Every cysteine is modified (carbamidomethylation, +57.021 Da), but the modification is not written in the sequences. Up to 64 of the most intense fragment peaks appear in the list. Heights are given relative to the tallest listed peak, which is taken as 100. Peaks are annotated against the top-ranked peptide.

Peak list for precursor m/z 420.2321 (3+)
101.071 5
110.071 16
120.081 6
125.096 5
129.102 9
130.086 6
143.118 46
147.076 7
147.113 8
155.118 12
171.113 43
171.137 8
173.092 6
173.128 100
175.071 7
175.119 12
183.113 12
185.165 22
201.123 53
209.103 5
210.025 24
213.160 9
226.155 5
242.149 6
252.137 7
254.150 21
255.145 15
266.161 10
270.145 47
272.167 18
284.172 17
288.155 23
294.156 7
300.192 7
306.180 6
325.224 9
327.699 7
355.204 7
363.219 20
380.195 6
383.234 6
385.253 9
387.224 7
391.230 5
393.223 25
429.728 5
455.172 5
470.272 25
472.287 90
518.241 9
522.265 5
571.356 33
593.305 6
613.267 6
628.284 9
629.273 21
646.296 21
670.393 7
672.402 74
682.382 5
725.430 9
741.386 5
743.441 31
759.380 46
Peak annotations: y1+ 147.113, y2+ 284.172, y3+ 355.204, y4+ 518.241, y5+ 646.296, y6+ 759.380, y6++ 380.195, y7++ 429.728, b2+ 201.123, b3+ 288.155, y1-H2O+ 129.102, y1-NH3+ 130.086, y2-H2O+ 266.161, y5-NH3+ 629.273, b2-H2O+ 183.113, b3-H2O+ 270.145, a2+ 173.128, internal SLV 300.192, internal SSLV 387.224, immonium Q 101.071, immonium H 110.071
Peptide call: LSSLVIQM(+31.99)AHK
Estimated confidence: fairly high, 90%
Next best: none
PTMs: dioxidation on M8
Formula: C54H95N15O17S
Monoisotopic mass: 1257.6751 Da
Mass error: -0.5 ppm
Matched intensity: 39%
Bonds covered: 9 of 10
Taxon: Homo sapiens

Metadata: Species of origin: Homo sapiens. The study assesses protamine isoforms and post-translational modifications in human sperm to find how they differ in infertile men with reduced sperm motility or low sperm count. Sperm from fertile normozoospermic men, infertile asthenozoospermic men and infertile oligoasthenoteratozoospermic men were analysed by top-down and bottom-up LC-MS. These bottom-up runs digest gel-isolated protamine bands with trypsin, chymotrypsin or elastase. Recorded for this sample: material: sperm; extract: acid-extracted protamines, gel bands of protamine 1 and 2. The proteins had been digested by trypsin. Run on Orbitrap Fusion Lumos.